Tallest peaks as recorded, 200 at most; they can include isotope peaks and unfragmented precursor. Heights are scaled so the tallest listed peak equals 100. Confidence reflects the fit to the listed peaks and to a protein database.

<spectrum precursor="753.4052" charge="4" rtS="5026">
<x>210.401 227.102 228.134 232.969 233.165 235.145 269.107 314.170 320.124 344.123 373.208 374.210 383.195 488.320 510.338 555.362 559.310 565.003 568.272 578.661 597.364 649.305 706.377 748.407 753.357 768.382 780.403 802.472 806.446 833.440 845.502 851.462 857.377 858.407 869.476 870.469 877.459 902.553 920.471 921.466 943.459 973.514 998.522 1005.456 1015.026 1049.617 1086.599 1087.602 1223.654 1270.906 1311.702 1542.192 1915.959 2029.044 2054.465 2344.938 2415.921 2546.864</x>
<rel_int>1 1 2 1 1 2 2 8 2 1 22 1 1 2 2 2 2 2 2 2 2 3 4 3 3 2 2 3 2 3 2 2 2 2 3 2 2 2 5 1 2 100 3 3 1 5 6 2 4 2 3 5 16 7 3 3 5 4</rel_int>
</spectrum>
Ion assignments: 488.320 = y4, 748.407 = y6 +ME, 973.514 = y8 +PQ, 1086.599 = y9 +I, 1223.654 = y10 +H, 833.440 = y14²⁺, 1915.959 = y16 +YS, 2029.044 = y17 +I, 1015.026 = y17²⁺, 314.170 = b3 +AEL, 597.364 = b6 +LGL, 869.476 = b9 +GQS, 1311.702 = b24²⁺, 768.382 = y13-NH3²⁺, 851.462 = b9-H2O, 228.134 = int. GLG, 1087.602 = y9 iso1
Ranking:
#1 AELLGLGQSLIYSIQNSHIPQMEVTLR, probability 90%
PTMs: none
Cleavages seen: 12 of 26
Neutral mass: 3009.592 Da
Order not fixed by the main ion series: A1-L3, L4-L6, G7-S9, Y12-S13, I14-S17, P20-Q21, M22-E23, T25-R27

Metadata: Experimental condition: organism: Treponema phagedenis; material: cell pellet. Digest: trypsin. Spectra from Q Exactive.